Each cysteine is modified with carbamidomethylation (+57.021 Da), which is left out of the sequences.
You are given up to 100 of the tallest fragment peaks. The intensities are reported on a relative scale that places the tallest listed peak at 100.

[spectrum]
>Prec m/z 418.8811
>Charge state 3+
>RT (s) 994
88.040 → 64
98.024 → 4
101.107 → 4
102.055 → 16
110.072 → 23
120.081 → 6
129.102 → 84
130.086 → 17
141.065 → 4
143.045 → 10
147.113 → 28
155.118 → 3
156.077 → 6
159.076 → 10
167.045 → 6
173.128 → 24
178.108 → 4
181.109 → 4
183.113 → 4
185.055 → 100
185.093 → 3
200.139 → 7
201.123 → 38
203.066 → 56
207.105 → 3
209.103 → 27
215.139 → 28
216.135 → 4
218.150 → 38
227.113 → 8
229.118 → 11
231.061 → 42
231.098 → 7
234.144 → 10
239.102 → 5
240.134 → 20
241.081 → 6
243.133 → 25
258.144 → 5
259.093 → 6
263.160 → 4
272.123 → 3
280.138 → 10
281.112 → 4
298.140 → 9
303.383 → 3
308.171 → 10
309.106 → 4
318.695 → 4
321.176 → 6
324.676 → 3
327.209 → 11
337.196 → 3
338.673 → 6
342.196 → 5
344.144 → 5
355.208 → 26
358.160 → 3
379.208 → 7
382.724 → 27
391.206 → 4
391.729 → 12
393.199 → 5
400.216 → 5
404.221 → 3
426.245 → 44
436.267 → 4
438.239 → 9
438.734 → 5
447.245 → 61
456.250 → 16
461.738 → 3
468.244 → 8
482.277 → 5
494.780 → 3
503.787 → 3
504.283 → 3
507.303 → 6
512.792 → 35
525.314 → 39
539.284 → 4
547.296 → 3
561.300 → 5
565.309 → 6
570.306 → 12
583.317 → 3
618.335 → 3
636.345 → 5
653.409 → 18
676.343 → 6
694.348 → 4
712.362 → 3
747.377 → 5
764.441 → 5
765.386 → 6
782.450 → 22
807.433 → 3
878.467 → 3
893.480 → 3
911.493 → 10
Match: DDLEEKVAHAK, probability 99%
Modifications: none
Formula: C53H87N15O20
Theoretical neutral mass: 1253.6252 Da
Mass error: -3.0 ppm
Backbone bonds with an ion: 10 of 10
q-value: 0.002
Neutral mass: 1253.621 Da
Peptide ends: one end was not made by the enzyme
Order taken from the database: none
Assignments:
- 88.040: a1+
- 101.107: K immonium
- 102.055: E immonium
- 110.072: H immonium
- 129.102: y1-H2O+
- 130.086: y1-NH3+
- 147.113: y1+
- 178.108: y3++
- 181.109: AH-CO internal
- 200.139: y2-H2O+
- 201.123: y2-NH3+
- 203.066: a2+
- 209.103: AH internal
- 215.139: LE-CO internal
- 218.150: y2+
- 229.118: DL internal
- 231.061: b2+
- 231.098: EE-CO internal
- 240.134: EK-H2O internal
- 241.081: EE-H2O internal
- 243.133: LE internal
- 258.144: EK internal
- 259.093: EE internal
- 263.160: y5++
- 280.138: AHA internal
- 308.171: VAH internal
- 318.695: y6-NH3++
- 327.209: y6++
- 337.196: y3-H2O+
- 342.196: y9+++
- 344.144: b3+
- 355.208: y3+
- 358.160: DLE internal
- 379.208: VAHA internal
- 382.724: y7-H2O++
- 391.729: y7++
- 426.245: y4+
- 436.267: KVAH internal
- 447.245: y8-H2O++
- 456.250: y8++
- 503.787: y9-H2O++
- 504.283: y9-NH3++
- 512.792: y9++
- 525.314: y5+
- 561.300: y10-H2O++
- 570.306: y10++
- 653.409: y6+
- 764.441: y7-H2O+
- 782.450: y7+
- 893.480: y8-H2O+
- 911.493: y8+

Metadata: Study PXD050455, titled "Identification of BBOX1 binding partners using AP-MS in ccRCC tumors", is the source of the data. Sample source (organism): Homo sapiens. Recorded for this sample: material: cell-derived xenograft tumor; extract: HA-agarose immunoprecipitate, tryptic digest. The digestion used trypsin. Which instrument and fragmentation? Q Exactive HF and HCD.